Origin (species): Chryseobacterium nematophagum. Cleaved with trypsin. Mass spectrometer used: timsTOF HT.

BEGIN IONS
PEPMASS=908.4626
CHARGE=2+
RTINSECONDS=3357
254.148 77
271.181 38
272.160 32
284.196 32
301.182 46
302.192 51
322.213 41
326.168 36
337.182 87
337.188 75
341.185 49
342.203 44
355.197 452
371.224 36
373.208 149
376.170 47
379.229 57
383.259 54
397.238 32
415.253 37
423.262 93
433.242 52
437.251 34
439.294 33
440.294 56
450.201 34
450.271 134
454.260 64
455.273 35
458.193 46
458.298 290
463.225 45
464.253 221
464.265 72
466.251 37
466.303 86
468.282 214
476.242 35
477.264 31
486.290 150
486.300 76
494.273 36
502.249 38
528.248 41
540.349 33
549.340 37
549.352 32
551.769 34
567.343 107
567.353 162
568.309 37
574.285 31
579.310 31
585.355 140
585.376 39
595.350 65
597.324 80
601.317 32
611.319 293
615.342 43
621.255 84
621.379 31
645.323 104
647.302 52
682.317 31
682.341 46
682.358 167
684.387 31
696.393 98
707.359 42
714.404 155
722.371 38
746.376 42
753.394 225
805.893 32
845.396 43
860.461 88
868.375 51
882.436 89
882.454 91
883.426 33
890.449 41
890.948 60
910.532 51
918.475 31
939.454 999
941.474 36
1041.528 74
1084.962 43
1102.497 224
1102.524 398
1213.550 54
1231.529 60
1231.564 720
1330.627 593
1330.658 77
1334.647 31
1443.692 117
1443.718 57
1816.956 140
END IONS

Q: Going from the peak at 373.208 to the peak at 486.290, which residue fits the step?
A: It works out to 113.082, which fits leucine or isoleucine (L/I) (residue mass 113.084).

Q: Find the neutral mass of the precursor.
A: Using (m/z − 1.00728) × 2, the mass is 1814.911 Da.

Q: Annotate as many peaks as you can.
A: b3-H2O 254.148; b3 272.160; y3 301.182; IVE internal 342.203; b4-H2O 355.197; b4 373.208; TTIV internal 415.253; a5 458.298; y4 464.253; b5-H2O 468.282; b5 486.290; y10++ 551.769; b6-H2O 567.353; b6 585.355; y5 611.319; y6 682.358; b7-H2O 696.393; b7 714.404; y13++ 722.371; y7 753.394; y8 882.436; y9 939.454; y10 1102.524; y11-H2O 1213.550; y11 1231.564; y12 1330.627; b13-H2O 1334.647; y13 1443.718

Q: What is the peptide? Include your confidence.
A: GLTTIVEYGEAAFYGPK, probability 0.99

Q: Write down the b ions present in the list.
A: b3, b4, b5, b6 and b7.

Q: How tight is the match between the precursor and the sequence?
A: Using the theoretical m/z of 908.4618, one obtains an error of +0.9 ppm.

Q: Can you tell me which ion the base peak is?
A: For m/z 939.454, the assignment is y9: the last 9 residues (GEAAFYGPK), charge 1+.